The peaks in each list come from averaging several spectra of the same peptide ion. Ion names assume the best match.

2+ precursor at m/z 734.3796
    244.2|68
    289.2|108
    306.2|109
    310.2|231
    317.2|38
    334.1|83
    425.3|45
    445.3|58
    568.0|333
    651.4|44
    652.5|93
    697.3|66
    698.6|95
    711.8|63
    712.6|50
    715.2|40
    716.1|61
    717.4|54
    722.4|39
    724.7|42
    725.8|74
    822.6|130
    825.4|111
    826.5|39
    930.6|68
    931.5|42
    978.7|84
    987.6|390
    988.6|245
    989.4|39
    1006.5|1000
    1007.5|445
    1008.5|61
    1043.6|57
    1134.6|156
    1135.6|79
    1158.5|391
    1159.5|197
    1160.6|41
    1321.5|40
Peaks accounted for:
y(2) 310.2
y(3) 425.3
y(5) 651.4
y(8) 1006.5
y(9) 1134.6
y(9)^2+ 568.0
b(2) 334.1
b(7) 930.6
b(8) 1043.6
b(9) 1158.5
b(10) 1321.5
b(3)-NH3 445.3
b(10)-H2O^2+ 652.5
a(2) 306.2
b(7) isotope 931.5
y(8) isotope 1007.5
y(9) isotope 1135.6
b(9) isotope 1159.5
Candidates:
  WFKPEELIDYK, 99%
Theoretical neutral mass: 1466.7446 Da | Bond coverage: 7 of 10 | Taxon: Rattus norvegicus

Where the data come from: The sample was taken from Rattus norvegicus. Fragmentation by CID. Fragments were measured at unit resolution, so match them within 0.5 m/z.